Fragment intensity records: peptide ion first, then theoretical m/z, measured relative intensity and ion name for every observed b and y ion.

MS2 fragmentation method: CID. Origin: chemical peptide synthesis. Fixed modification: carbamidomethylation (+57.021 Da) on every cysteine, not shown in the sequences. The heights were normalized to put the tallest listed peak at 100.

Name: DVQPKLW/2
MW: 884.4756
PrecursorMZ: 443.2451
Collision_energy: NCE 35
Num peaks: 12
205.10 14 y1
215.10 36 b2
284.66 1 b5²⁺
318.18 6 y2
336.20 60 y5²⁺
341.20 1 b6²⁺
343.16 44 b3
385.73 3 y6²⁺
543.33 100 y4
568.31 2 b5
671.39 54 y5
681.39 14 b6

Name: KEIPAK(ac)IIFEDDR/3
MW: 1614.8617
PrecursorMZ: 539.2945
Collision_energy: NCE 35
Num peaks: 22
175.12 1 y1
290.15 8 y2
341.15 16 y5²⁺
355.22 20 b6²⁺
371.23 11 b3
397.69 28 y6²⁺
405.17 10 y3
411.76 43 b7²⁺
454.23 32 y7²⁺
468.28 100 b4
534.22 13 y4
606.36 12 b10²⁺
623.33 8 y10²⁺
663.87 6 b11²⁺
681.28 99 y5
709.42 15 b6
721.38 2 b12²⁺
744.39 1 y12²⁺
794.37 25 y6
822.51 33 b7
907.45 13 y7
935.59 9 b8

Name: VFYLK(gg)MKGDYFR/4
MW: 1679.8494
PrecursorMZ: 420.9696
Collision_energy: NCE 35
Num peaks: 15
247.14 8 b2
322.19 3 y2
383.22 1 b5²⁺
386.86 11 y8³⁺
393.20 8 y6²⁺
399.54 1 b9³⁺
410.21 4 b3
458.72 9 y7²⁺
478.91 100 y10³⁺
485.25 2 y3
523.29 21 b4
527.93 30 y11³⁺
579.79 11 y8²⁺
636.33 3 y9²⁺
657.30 2 y5

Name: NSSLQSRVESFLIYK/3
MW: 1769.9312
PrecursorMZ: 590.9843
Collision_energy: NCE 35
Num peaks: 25
202.08 7 b2
310.18 2 y2
385.73 2 y6²⁺
387.20 3 b7²⁺
436.73 3 b8²⁺
450.25 1 y7²⁺
499.78 1 y8²⁺
501.25 5 b9²⁺
530.26 2 b5
536.34 4 y4
544.77 1 b10²⁺
577.83 5 y9²⁺
621.35 16 y10²⁺
674.85 2 b12²⁺
683.41 2 y5
685.38 18 y11²⁺
731.39 3 b13²⁺
741.92 38 y12²⁺
770.44 9 y6
773.39 1 b7
785.44 100 y13²⁺
812.92 2 b14²⁺
828.95 12 y14²⁺
899.49 7 y7
998.56 3 y8

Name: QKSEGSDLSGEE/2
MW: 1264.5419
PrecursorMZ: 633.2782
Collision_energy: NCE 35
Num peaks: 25
257.16 4 b2
277.10 11 y2
309.15 2 b6²⁺
334.12 15 y3
344.19 4 b3
421.16 52 y4
423.20 3 b8²⁺
466.72 5 b9²⁺
473.24 12 b4
495.23 6 b10²⁺
530.26 10 b5
534.24 47 y5
559.75 100 b11²⁺
569.25 11 y11²⁺
617.29 22 b6
649.27 17 y6
732.32 11 b7
736.30 8 y7
793.32 21 y8
845.40 41 b8
922.36 10 y9
932.43 21 b9
989.45 10 b10
1009.40 33 y10
1118.50 10 b11

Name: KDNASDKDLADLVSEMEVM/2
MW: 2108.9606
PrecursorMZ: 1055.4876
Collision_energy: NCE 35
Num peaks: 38
429.21 3 b4
509.21 3 y4
516.24 2 b5
587.27 1 b11²⁺
631.27 20 b6
643.81 2 b12²⁺
693.35 6 b13²⁺
725.28 6 y6
736.86 5 b14²⁺
740.36 1 y13²⁺
759.36 9 b7
797.87 2 y14²⁺
801.39 9 b15²⁺
824.35 4 y7
841.39 2 y15²⁺
866.91 21 b16²⁺
874.39 21 b8
876.91 1 y16²⁺
931.43 72 b17²⁺
933.93 2 y17²⁺
937.44 9 y8
980.96 100 b18²⁺
987.47 18 b9
991.44 9 y18²⁺
1058.51 4 b10
1123.50 2 y10
1173.54 39 b11
1236.59 3 y11
1286.62 24 b12
1351.61 2 y12
1385.69 72 b13
1472.72 8 b14
1479.71 13 y13
1594.73 2 y14
1601.77 12 b15
1681.77 2 y15
1732.81 3 b16
1866.85 5 y17

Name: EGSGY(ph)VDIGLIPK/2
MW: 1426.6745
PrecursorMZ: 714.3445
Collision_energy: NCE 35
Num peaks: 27
244.17 80 y2
274.10 4 b3
331.12 2 b4
357.25 60 y3
378.24 1 y7²⁺
427.77 3 y8²⁺
470.33 15 y4
527.36 100 y5
549.29 5 y9²⁺
574.15 18 b5
577.80 24 y10²⁺
621.31 47 y11²⁺
640.44 40 y6
649.82 29 y12²⁺
673.22 17 b6
755.47 65 y7
788.25 17 b7
854.53 92 y8
901.33 14 b8
958.36 15 b9
1071.44 23 b10
1097.56 19 y9
1154.59 15 y10
1184.52 60 b11
1241.62 2 y11
1281.58 9 b12
1298.64 3 y12

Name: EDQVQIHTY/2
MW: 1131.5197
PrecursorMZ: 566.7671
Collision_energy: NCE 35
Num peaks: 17
182.08 3 y1
245.08 2 b2
283.13 6 y2
373.14 6 b3
420.19 57 y3
444.73 8 y7²⁺
472.20 10 b4
476.23 6 b8²⁺
502.25 1 y8²⁺
533.27 52 y4
600.26 6 b5
661.33 100 y5
713.35 13 b6
760.40 21 y6
850.41 3 b7
888.46 5 y7
951.45 2 b8

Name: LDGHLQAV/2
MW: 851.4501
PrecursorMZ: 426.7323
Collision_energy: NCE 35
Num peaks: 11
189.12 47 y2
229.12 15 b2
312.68 7 y6²⁺
317.18 6 y3
332.67 7 b6²⁺
368.19 56 b7²⁺
536.28 16 b5
624.35 28 y6
664.34 100 b6
735.38 99 b7
739.37 15 y7

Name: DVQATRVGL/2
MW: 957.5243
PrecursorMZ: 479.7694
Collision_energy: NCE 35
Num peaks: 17
189.12 17 y2
215.10 18 b2
288.19 19 y3
336.18 2 b6²⁺
343.16 26 b3
372.72 100 y7²⁺
385.71 2 b7²⁺
414.20 40 b4
422.26 2 y8²⁺
444.29 18 y4
515.25 9 b5
545.34 33 y5
616.38 56 y6
671.35 31 b6
744.44 30 y7
770.42 34 b7
827.44 8 b8

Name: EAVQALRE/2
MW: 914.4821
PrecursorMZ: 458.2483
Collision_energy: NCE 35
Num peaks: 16
148.06 11 y1
201.09 9 b2
300.16 31 b3
304.16 100 y2
308.67 24 y5²⁺
358.21 30 y6²⁺
384.72 14 b7²⁺
393.73 2 y7²⁺
417.25 56 y3
428.21 7 b4
488.28 98 y4
499.25 6 b5
612.34 9 b6
616.34 56 y5
715.41 13 y6
768.44 12 b7

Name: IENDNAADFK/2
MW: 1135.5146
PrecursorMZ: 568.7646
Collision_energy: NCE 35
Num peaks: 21
243.13 23 b2
276.14 3 y5²⁺
294.18 17 y2
333.17 2 y6²⁺
357.18 5 b3
390.68 1 y7²⁺
409.21 11 y3
447.70 4 y8²⁺
472.20 11 b4
480.25 14 y4
512.22 12 y9²⁺
551.28 80 y5
586.25 3 b5
657.28 5 b6
665.33 12 y6
728.32 12 b7
780.35 17 y7
843.35 20 b8
894.40 100 y8
990.42 13 b9
1023.44 13 y9

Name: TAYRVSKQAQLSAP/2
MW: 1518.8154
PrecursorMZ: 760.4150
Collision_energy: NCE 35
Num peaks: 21
492.26 7 b4
503.28 2 b9²⁺
515.28 2 y5
567.31 3 b10²⁺
586.32 2 y6
591.32 16 b5
623.85 15 b11²⁺
667.36 13 b12²⁺
674.37 2 y12²⁺
678.36 21 b6
702.88 100 b13²⁺
709.89 4 y13²⁺
714.38 3 y7
806.45 10 b7
842.47 2 y8
929.51 2 y9
934.51 7 b8
1005.55 5 b9
1133.61 4 b10
1246.69 1 b11
1333.72 1 b12